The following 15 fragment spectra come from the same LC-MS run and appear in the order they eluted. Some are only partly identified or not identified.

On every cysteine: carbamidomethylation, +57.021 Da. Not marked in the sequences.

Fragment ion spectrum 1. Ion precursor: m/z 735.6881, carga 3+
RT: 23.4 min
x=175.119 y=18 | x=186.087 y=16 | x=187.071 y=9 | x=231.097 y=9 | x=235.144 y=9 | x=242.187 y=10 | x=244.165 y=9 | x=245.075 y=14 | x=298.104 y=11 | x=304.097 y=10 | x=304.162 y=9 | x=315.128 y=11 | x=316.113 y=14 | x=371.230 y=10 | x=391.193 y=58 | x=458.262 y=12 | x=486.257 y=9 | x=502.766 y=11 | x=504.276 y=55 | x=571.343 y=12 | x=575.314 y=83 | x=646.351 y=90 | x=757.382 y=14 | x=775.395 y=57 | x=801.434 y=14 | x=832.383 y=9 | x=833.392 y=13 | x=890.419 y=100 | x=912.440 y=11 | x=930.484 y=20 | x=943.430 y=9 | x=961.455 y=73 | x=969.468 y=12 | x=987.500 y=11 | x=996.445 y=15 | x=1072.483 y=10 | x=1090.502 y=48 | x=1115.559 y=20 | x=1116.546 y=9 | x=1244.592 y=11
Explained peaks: 175.119 is y1 +R; 304.162 is y2 +E; 391.193 is y3 +S; 504.276 is y4 +I; 575.314 is y5 +A; 646.351 is y6 +A; 775.395 is y7 +E; 890.419 is y8 +D; 961.455 is y9 +A; 1090.502 is y10 +E; 242.187 is b2 +IK; 371.230 is b3 +E; 458.262 is b4 +S; 571.343 is b5 +L; 801.434 is b7 +TE; 930.484 is b8 +E; 987.500 is b9 +G; 1115.559 is b10 +Q; 1244.592 is b11 +E; 757.382 is y7-H2O; 1072.483 is y10-H2O; 186.087 is internal GQ; 187.071 is internal EG; 231.097 is internal TE; 245.075 is internal DE; 298.104 is internal EEG-H2O; 315.128 is internal EGQ; 316.113 is internal EEG
Proposed sequence: IKESLTEEGQEADEAAISER
Est. probability: 99%
Also possible: none in contention
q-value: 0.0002

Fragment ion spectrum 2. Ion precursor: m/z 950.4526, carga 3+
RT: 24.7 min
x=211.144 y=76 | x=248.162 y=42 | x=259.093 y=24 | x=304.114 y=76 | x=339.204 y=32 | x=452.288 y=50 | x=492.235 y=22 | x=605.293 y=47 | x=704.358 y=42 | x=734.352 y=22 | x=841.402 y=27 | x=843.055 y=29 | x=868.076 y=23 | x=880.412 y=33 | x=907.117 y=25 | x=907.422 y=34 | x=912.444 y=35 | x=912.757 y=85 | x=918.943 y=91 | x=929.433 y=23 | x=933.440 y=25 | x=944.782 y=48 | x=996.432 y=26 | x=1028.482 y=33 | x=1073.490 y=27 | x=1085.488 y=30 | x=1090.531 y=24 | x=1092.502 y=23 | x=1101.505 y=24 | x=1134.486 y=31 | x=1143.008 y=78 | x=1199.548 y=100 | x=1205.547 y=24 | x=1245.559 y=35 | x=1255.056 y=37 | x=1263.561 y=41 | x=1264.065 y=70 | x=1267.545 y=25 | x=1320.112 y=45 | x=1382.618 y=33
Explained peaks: 248.162 is y2 +TK; 605.293 is y5 +NQD; 704.358 is y6 +V; 841.402 is y7 +H; 912.444 is y8 +A; 1085.488 is y19++; 1143.008 is y20++ +D; 1199.548 is y21++ +I; 1263.561 is y22++ +Q; 1320.112 is y23++ +L; 880.412 is y23+++; 912.757 is y24+++ +P; 211.144 is b2 +LP; 452.288 is b4 +LQ; 1073.490 is b19++; 1134.486 is y20-NH3++; 1255.056 is y22-NH3++; 944.782 is precursor-NH3+++; 259.093 is internal EE; 339.204 is internal PLQ; 1264.065 is y22++ isotope
Proposed sequence: LPLQIDDASRPETDEEQAHVNQDTK
Est. probability: 90%
Also possible: none in contention
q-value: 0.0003

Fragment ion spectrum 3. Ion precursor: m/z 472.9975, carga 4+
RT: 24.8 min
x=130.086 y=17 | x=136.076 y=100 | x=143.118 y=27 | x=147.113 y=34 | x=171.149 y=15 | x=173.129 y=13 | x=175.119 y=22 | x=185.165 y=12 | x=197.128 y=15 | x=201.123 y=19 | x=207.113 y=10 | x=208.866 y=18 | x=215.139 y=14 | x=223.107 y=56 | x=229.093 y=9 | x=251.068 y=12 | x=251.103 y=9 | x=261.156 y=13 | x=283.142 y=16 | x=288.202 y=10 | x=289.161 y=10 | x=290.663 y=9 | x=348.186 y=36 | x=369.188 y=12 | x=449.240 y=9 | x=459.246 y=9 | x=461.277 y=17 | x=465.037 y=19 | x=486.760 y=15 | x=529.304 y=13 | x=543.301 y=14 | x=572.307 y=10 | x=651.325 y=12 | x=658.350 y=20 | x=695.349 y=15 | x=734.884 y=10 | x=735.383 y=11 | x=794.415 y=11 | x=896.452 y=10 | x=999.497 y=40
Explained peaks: 175.119 is y1 +R; 459.246 is y3 +HF; 999.497 is y8; 734.884 is y12++; 251.103 is b2 +SY; 223.107 is a2; 136.076 is Imm-Y; 735.383 is y12++ isotope
Proposed sequence: SYAVNNLKPNTEVHFR
Est. probability: 90%
Also possible: none in contention
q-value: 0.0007

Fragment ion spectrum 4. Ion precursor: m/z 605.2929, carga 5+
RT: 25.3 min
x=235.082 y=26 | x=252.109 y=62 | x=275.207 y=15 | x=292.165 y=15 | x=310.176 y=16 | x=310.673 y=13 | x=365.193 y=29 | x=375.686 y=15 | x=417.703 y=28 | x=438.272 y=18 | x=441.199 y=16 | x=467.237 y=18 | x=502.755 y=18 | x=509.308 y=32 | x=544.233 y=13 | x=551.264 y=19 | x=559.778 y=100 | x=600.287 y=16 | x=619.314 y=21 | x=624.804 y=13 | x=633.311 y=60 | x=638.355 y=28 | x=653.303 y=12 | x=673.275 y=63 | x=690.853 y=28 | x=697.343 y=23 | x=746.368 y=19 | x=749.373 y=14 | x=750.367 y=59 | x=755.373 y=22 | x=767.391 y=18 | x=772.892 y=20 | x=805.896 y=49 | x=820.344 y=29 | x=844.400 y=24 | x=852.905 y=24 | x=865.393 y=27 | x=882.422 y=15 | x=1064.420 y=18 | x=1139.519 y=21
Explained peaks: 275.207 is y2 +KK; 438.272 is y3 +Y; 509.308 is y4 +A; 638.355 is y5 +E; 767.391 is y6 +E; 882.422 is y7 +D; 1139.519 is y9 +EQ; 690.853 is y11++ +LK; 755.373 is y12++ +E; 805.896 is y13++ +T; 252.109 is b2 +NH; 365.193 is b3 +I; 697.343 is b6 +FGQ; 417.703 is b7++ +H; 467.237 is b8++ +V; 502.755 is b9++ +A; 559.778 is b10++ +N; 633.311 is b11++ +F; 310.673 is y5-H2O++; 750.367 is y6-NH3; 375.686 is y6-NH3++; 865.393 is y7-NH3; 746.368 is y12-H2O++; 235.082 is b2-NH3; 624.804 is b11-NH3++; 292.165 is internal YK
Proposed sequence: NHIFGQHVANFM[+15.9949]TELKEQDEEAYKK
Est. probability: 99%
Also possible: none in contention
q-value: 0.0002

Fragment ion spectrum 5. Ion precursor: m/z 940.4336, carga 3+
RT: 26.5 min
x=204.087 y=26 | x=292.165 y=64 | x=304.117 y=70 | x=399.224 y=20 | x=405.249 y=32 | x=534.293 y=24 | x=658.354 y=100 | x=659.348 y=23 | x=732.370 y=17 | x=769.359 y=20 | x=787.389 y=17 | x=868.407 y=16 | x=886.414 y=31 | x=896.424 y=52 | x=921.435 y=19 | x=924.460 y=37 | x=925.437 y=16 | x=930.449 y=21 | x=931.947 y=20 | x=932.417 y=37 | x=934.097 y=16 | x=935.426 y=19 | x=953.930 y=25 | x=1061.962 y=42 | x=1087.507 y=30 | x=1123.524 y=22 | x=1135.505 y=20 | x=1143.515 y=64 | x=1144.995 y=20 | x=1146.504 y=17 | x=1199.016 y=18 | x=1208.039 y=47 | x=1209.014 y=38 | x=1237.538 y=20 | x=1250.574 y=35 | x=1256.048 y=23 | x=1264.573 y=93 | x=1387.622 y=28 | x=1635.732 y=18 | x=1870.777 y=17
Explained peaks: 658.354 is y7; 787.389 is y8 +E; 924.460 is y9 +H; 1087.507 is y10 +Y; 1250.574 is y11 +Y; 1387.622 is y12 +H; 1635.732 is y14 +TF; 896.424 is y16++ +GV; 953.930 is y17++ +D; 1061.962 is y19++ +SE; 1143.515 is y20++ +Y; 1208.039 is y21++ +E; 1264.573 is y22++ +I; 292.165 is b2 +YK; 405.249 is b3 +I; 534.293 is b4 +E; 1199.016 is y21-H2O++; 1256.048 is y22-NH3++
Proposed sequence: YKIEYSEDGVTFHYYHEPGQSAAK
Est. probability: 50%
Also possible: YKLEYSEDGVTFHYYHEPGQSAAK, 50%
Leucine and isoleucine cannot be told apart here.

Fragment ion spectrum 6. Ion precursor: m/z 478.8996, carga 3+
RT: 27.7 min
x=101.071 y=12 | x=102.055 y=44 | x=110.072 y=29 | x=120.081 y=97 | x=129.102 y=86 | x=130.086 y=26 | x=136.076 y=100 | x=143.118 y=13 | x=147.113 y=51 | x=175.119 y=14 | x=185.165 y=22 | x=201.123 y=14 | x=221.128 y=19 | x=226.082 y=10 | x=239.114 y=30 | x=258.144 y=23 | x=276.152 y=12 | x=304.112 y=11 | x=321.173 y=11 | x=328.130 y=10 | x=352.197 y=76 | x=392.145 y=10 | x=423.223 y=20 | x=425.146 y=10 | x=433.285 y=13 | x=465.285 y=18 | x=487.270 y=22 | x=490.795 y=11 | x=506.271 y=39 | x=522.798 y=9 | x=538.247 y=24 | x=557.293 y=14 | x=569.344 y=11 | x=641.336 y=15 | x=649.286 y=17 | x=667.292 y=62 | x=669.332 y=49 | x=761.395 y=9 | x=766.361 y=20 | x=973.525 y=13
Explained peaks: 147.113 is y1 +K; 276.152 is y2 +E; 423.223 is y3 +F; 538.247 is y4 +D; 667.292 is y5 +E; 766.361 is y6 +V; 239.114 is b2 +TH; 352.197 is b3 +L; 506.271 is b5 +PG; 669.332 is b6 +Y; 129.102 is y1-H2O; 130.086 is y1-NH3; 258.144 is y2-H2O; 649.286 is y5-H2O; 641.336 is a6; 392.145 is internal EDF; 102.055 is Imm-E; 110.072 is Imm-H; 120.081 is Imm-F; 136.076 is Imm-Y
Proposed sequence: THLPGYVEDFEK
Est. probability: 99%
Also possible: none in contention
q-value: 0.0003

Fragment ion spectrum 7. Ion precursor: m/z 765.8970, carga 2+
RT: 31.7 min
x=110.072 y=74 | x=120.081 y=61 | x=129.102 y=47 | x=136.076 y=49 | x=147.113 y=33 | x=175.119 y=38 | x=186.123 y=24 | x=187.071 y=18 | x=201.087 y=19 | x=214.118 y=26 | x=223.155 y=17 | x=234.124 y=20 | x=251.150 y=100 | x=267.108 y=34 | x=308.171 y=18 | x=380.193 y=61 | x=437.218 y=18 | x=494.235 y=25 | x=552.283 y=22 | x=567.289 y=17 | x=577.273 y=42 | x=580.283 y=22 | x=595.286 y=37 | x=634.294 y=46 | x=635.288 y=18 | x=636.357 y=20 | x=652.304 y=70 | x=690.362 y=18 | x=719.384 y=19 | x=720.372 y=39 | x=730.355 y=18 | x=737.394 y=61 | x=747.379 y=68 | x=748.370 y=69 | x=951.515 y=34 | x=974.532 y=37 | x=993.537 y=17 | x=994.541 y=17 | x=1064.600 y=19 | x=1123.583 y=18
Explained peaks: 147.113 is y1 +K; 951.515 is y9; 1064.600 is y10 +L; 737.394 is y14++; 580.283 is b6; 129.102 is y1-H2O; 308.171 is internal HLG; 110.072 is Imm-H; 120.081 is Imm-F
Proposed sequence: GGQSHLGLSVFDSVK
Est. probability: 90%
Also possible: none in contention
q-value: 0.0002

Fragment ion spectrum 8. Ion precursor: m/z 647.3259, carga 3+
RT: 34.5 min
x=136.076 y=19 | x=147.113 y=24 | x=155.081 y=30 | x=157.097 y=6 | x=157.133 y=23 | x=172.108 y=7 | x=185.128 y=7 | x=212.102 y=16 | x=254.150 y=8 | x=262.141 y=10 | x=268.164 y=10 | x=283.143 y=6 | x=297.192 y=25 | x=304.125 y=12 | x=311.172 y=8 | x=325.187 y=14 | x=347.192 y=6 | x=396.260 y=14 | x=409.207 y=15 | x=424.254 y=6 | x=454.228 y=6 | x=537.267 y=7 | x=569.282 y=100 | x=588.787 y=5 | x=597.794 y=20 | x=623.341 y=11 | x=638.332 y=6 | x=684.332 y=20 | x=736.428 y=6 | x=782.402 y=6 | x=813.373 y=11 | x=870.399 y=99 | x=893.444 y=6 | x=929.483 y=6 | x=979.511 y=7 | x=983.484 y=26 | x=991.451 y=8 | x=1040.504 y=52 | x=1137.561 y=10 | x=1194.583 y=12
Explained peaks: 147.113 is y1 +K; 893.444 is y7; 185.128 is b2 +AI; 1194.583 is b11; 325.187 is b4-H2O; 157.133 is a2; 136.076 is Imm-Y
Proposed sequence: AIGTLM[+15.9949]SDEIFHEVAYK
Est. probability: 90%
Also possible: none in contention
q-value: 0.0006

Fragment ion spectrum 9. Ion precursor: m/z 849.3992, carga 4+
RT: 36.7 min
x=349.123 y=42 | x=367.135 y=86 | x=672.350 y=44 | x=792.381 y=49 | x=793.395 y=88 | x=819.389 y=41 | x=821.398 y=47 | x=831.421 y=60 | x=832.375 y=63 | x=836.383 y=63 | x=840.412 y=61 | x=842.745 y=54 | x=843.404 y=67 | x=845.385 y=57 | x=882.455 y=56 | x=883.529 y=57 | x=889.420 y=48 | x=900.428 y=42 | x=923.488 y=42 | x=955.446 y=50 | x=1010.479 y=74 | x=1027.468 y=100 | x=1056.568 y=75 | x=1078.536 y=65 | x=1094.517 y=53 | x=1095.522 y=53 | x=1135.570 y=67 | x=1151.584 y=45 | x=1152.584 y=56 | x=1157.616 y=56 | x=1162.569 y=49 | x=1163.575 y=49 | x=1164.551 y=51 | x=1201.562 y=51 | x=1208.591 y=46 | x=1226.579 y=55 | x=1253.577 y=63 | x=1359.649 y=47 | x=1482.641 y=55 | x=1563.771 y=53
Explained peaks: 1027.468 is y8; 1482.641 is y12; 955.446 is y16++; 1253.577 is y22++; 367.135 is b3 +DNH; 889.420 is b8; 1201.562 is b12; 900.428 is b17++; 349.123 is b3-H2O
Proposed sequence: DNHPNTPLPSGAHFSNLIGCTHGSDYIMWR
Est. probability: 60%
Also possible: none in contention

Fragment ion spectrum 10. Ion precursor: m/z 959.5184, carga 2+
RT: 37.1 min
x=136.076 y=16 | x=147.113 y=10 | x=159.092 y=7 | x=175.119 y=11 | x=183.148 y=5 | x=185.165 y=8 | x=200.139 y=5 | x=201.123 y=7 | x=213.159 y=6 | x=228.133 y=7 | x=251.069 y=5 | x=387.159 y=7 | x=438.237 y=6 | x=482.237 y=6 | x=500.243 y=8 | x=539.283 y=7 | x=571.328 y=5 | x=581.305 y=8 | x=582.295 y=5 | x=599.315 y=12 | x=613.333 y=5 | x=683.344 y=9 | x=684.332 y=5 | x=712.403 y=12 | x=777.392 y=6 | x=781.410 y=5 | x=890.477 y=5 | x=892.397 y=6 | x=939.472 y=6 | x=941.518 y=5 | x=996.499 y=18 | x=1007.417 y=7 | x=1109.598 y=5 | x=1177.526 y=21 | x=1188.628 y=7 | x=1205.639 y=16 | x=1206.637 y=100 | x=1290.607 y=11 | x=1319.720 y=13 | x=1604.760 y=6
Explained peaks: 147.113 is y1 +K; 438.237 is y4 +SGF; 539.283 is y5 +T; 781.410 is y7 +EI; 939.472 is y9 +GT; 996.499 is y10 +G; 1206.637 is y12 +PL; 1319.720 is y13 +L; 213.159 is b2 +VL; 599.315 is b7; 712.403 is b8 +L; 1188.628 is y12-H2O; 581.305 is b7-H2O; 185.165 is a2; 201.123 is internal LS; 228.133 is internal LGG
Proposed sequence: VLSGGGQLPLGGTEITSGFK
Est. probability: 99%
Also possible: none in contention
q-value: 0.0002

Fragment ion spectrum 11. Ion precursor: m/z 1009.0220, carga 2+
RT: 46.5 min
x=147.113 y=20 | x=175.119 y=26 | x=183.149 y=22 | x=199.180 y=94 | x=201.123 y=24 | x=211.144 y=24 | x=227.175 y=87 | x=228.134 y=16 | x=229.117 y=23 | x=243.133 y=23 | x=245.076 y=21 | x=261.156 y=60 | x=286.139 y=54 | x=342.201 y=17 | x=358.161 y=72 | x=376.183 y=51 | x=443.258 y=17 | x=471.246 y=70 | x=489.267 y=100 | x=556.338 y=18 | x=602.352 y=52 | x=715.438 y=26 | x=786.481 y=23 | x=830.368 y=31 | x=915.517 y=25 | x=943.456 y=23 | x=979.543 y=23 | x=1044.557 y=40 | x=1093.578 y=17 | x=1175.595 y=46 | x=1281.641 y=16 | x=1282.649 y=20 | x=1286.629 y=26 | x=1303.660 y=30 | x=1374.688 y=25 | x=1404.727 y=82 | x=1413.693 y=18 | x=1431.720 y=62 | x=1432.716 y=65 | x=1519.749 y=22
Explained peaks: 175.119 is y1 +R; 979.543 is y8; 1093.578 is y9 +N; 1404.727 is y12 +PDV; 1519.749 is y13 +D; 286.139 is b3 +VGE
Proposed sequence: VGEVLDPDVNPFYQIVGR
Est. probability: 90%
Also possible: none in contention
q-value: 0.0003

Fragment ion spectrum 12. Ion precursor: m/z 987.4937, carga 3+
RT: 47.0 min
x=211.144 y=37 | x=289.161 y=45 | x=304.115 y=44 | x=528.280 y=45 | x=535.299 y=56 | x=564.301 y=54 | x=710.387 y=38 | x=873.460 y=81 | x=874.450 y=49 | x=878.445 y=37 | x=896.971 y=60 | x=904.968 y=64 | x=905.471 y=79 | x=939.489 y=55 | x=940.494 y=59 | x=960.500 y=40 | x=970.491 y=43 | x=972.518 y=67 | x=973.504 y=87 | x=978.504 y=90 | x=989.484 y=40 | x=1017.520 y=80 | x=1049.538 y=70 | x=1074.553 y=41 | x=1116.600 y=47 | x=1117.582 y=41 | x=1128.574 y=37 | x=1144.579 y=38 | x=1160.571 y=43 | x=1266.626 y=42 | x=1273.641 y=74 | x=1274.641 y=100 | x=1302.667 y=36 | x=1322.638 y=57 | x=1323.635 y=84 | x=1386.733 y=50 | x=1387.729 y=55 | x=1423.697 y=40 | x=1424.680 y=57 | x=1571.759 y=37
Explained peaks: 289.161 is y2 +NR; 989.484 is y8; 1117.582 is y9 +K; 1302.667 is y11 +QG; 904.968 is y16++; 978.504 is y17++ +F; 1387.729 is y24++; 905.471 is y16++ isotope
Proposed sequence: EGVAWVTFDFPPVNVQGKPM[+15.9949]LDDLNR
Est. probability: 90%
Also possible: none in contention
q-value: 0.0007

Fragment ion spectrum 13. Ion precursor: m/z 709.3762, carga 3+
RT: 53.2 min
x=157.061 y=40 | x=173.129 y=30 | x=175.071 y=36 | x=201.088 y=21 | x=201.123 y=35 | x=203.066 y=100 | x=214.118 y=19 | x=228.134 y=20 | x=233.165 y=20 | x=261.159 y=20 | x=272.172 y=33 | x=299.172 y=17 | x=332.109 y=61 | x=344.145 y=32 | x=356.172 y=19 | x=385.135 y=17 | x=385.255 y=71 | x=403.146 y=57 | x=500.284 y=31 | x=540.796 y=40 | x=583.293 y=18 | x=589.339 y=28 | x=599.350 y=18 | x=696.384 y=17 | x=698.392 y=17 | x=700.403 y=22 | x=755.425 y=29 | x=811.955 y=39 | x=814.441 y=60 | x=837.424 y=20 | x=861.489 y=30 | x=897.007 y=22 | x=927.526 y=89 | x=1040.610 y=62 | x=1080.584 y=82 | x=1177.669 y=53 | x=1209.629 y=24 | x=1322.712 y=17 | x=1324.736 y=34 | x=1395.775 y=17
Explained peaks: 755.425 is y6; 1080.584 is y9 +PDI; 540.796 is y9++; 1209.629 is y10 +E; 1322.712 is y11 +L; 201.123 is b2 +LS; 173.129 is a2
Proposed sequence: LSLDDLFLEPDIFHLNPK
Est. probability: 90%
Also possible: none in contention
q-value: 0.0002
Probably mixed in: SDEAVNLAFHILNTVDIPR (3+), giving 203.066 is b2; 272.172 is y2; 332.109 is b3; 385.255 is y3; 403.146 is b4; 500.284 is y4; 599.350 is y5; 700.403 is y6; 814.441 is y7; 927.526 is y8; 1040.610 is y9; 1177.669 is y10; 1324.736 is y11; 1395.775 is y12

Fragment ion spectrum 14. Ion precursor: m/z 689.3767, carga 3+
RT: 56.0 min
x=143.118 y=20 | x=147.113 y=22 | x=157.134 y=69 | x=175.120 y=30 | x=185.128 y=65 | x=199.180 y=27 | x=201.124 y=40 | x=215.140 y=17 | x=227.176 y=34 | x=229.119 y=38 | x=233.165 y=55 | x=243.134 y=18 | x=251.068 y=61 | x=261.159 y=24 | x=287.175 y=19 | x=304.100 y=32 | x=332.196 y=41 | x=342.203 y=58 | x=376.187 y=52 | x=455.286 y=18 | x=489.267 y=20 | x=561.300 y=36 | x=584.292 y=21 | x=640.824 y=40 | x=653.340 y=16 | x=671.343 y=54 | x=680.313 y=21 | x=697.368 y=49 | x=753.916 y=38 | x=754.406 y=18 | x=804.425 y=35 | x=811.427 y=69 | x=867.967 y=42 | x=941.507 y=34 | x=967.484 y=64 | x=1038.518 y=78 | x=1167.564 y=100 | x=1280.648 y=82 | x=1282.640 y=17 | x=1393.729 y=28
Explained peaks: 175.120 is y1 +R; 561.300 is y5; 804.425 is y7 +DK; 967.484 is y8 +Y; 1038.518 is y9 +A; 1167.564 is y10 +E; 584.292 is y10++; 1280.648 is y11 +L; 640.824 is y11++; 1393.729 is y12 +L; 697.368 is y12++; 753.916 is y13++ +L; 811.427 is y14++ +D; 867.967 is y15++ +L; 941.507 is y16++ +F; 185.128 is b2 +LA; 332.196 is b3 +F; 157.134 is a2; 199.180 is internal LL-CO; 201.124 is internal IS; 215.140 is internal LE-CO; 227.176 is internal LL; 229.119 is internal LD; 233.165 is internal FL-CO; 243.134 is internal LE; 261.159 is internal FL; 342.203 is internal LDL; 376.187 is internal FLD; 455.286 is internal LDLL; 489.267 is internal FLDL
Proposed sequence: LAFLDLLLEAYDKGEISR
Est. probability: 99%
Also possible: none in contention
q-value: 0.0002

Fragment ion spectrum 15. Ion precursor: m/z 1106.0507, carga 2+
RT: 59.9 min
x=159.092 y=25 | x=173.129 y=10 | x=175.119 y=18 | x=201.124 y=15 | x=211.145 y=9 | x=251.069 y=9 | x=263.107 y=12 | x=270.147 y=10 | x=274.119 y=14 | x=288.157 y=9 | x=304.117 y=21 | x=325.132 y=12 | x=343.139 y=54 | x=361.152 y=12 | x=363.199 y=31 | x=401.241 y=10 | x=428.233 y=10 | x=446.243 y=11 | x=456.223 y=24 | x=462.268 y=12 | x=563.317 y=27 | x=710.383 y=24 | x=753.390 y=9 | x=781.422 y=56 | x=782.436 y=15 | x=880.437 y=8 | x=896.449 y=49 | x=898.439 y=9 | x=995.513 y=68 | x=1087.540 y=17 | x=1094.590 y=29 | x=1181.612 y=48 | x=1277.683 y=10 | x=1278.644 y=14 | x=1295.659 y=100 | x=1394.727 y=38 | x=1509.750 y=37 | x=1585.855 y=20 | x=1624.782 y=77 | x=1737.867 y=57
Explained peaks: 175.119 is y1 +R; 363.199 is y3 +ST; 462.268 is y4 +V; 563.317 is y5 +T; 710.383 is y6 +F; 781.422 is y7 +A; 896.449 is y8 +D; 995.513 is y9 +V; 1094.590 is y10 +V; 1181.612 is y11 +S; 1295.659 is y12 +N; 1394.727 is y13 +V; 1509.750 is y14 +D; 1624.782 is y15 +D; 1737.867 is y16 +L; 274.119 is b2 +WS; 361.152 is b3 +S; 1278.644 is y12-NH3; 343.139 is b3-H2O; 456.223 is b4-H2O; 898.439 is b8-H2O; 173.129 is internal SI-CO; 201.124 is internal SI; 270.147 is internal SSI-H2O; 288.157 is internal SSI; 401.241 is internal SSIL; 159.092 is Imm-W
Proposed sequence: WSSILDDVNSVVDAFTVSTR
Est. probability: 99%
Also possible: none in contention
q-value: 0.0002

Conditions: The sample was obtained from Pocillopora acuta. Experimental condition: material: whole larvae (pool of 10); time: stage 4 settler. Protease for the digest: trypsin. Measured on Q Exactive HF (HCD).